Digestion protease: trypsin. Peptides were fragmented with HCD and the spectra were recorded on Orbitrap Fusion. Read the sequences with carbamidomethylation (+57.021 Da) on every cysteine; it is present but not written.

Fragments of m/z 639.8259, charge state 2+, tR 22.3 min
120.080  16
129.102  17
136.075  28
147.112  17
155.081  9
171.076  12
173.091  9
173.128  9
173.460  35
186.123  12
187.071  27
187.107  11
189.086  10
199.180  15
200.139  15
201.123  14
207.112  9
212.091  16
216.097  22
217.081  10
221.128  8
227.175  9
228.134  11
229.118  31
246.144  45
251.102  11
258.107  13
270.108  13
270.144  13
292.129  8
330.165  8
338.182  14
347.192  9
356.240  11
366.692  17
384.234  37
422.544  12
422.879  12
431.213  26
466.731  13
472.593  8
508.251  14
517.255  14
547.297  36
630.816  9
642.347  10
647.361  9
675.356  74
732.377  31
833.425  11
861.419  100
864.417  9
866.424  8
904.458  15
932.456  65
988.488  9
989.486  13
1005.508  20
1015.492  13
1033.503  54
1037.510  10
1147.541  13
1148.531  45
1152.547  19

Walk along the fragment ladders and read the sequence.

Precursor record: m/z 639.8259 | charge 2+ | neutral mass 1277.637 Da.

b series, reading in from the N-terminus, initial value a proton (1.007):
b ion 384.234: +383.227 = a gap of unknown composition
b ion 547.297: +163.063 = Y
b ion 675.356: +128.059 = Q
b ion 732.377: +57.021 = G
b ion 861.419: +129.042 = E
b ion 932.456: +71.037 = A
b ion 1033.503: +101.047 = T
b ion 1147.541: +114.038 = N
Between the last b ion and the whole peptide (MH+ - H2O): 113.09 = L/I

Combined: <gap 383.227>YQGEATNL. These steps give only the mass of each gap. Each L may be isoleucine.

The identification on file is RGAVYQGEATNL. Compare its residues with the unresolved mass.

383.227 = RGAV (calculated 383.228)
Total: 1277.636 Da calculated, 1277.637 Da from the precursor.

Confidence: very strong, 99%
Peak labels: 861.419 b8; 675.356 b6; 932.456 b9; 1033.503 b10; 246.144 y2; 384.234 b4; 547.297 b5; 732.377 b7; 229.118 y2-NH3; 136.075 immonium Y; 187.071 internal GE; 431.213 b8(2+); 216.097 internal TN; 1005.508 a10; 366.692 b7(2+); 904.458 a9; 338.182 b6(2+); 517.255 b10(2+); 508.251 b10-H2O(2+); 1147.541 b11; 466.731 b9(2+); 258.107 internal GEA; 1015.492 b10-H2O; 228.134 y2-H2O; 833.425 a8; 356.240 a4; 173.091 internal AT; 155.081 internal AT-H2O; 347.192 y3; 647.361 a6; 630.816 prec-H2O(2+); 330.165 y3-NH3; 292.129 internal YQ